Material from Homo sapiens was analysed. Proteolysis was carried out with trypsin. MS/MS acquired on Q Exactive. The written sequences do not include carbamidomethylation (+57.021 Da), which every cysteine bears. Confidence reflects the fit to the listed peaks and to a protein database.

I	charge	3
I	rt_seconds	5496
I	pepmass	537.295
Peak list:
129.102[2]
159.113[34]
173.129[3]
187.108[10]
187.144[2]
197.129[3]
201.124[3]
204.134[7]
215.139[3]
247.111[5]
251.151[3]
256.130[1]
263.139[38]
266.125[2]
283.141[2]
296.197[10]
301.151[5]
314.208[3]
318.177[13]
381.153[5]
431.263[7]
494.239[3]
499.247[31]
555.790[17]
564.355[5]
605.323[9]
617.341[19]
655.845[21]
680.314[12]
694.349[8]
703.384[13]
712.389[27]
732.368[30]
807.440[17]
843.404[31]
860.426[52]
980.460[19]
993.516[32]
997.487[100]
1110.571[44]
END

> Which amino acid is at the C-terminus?
Lysine (K)

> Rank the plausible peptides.
SVLTVLHQDWLNGK, probability 99%

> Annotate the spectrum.
y(1)-H2O 129.10, a(2) 159.11, int. TV-CO 173.13, b(2) 187.11, int. LT-CO 187.14, int. LT-H2O 197.13, int. TV 201.12, y(2) 204.13, int. LT 215.14, int. LH 251.15, int. HQ 266.13, int. VLT-H2O 296.20, y(3)-NH3 301.15, int. VLT 314.21, y(3) 318.18, int. HQD 381.15, y(4) 431.26, int. LHQD 494.24, y(8)^2 499.25, y(9)^2 555.79, y(10)^2 605.32, y(5) 617.34, y(11)^2 655.85, y(12)-H2O^2 703.38, y(12)^2 712.39, y(6) 732.37, y(7)-NH3 843.40, y(7) 860.43, y(8)-NH3 980.46, y(8) 997.49, y(9) 1110.57

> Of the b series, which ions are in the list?
b2.